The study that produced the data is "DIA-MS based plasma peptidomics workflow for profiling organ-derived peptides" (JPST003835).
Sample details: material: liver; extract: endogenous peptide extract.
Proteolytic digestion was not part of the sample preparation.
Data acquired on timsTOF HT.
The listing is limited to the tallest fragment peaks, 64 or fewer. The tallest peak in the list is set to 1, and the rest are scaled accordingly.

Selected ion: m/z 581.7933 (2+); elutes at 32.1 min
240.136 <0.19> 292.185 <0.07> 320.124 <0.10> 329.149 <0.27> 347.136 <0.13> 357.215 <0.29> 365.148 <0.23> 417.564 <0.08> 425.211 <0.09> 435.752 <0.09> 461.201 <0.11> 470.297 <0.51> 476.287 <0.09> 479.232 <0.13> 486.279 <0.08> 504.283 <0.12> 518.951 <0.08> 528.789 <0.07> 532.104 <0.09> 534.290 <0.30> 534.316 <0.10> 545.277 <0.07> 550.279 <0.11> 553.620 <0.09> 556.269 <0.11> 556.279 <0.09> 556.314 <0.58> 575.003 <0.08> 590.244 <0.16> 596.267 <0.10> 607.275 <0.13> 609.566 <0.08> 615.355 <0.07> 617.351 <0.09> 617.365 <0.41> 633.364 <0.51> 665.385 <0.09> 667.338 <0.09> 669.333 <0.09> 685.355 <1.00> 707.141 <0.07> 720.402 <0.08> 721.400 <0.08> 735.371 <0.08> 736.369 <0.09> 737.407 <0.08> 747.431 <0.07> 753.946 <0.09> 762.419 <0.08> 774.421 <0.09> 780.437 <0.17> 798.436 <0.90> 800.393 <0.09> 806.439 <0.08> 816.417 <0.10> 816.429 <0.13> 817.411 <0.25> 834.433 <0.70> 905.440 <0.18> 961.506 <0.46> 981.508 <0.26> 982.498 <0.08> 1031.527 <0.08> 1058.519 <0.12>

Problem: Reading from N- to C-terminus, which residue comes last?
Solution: Tyrosine [Y].

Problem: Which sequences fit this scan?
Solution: NSYLEKVFY
Est. probability: 0.99
Also possible: none

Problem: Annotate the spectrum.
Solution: y2 at 329.149; b3-H2O at 347.136; internal EKV at 357.215; b3 at 365.148; b4-NH3 at 461.201; internal LEKV at 470.297; internal EKVF at 504.283; internal YLEK at 534.290; y4 at 556.314; b5-NH3 at 590.244; b5 at 607.275; y5-H2O at 667.338; y5 at 685.355; b6 at 735.371; y6-H2O at 780.437; y6 at 798.436; a7 at 806.439; b7-H2O at 816.429; b7-NH3 at 817.411; b7 at 834.433; y7 at 961.506; b8 at 981.508; y8-NH3 at 1031.527

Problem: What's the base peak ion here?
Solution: It is y5 at m/z 685.355: the last 5 residues (EKVFY), charge 1+.

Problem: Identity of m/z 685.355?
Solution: The signal at m/z 685.355 corresponds to y5, namely the last 5 residues (EKVFY), charge 1+.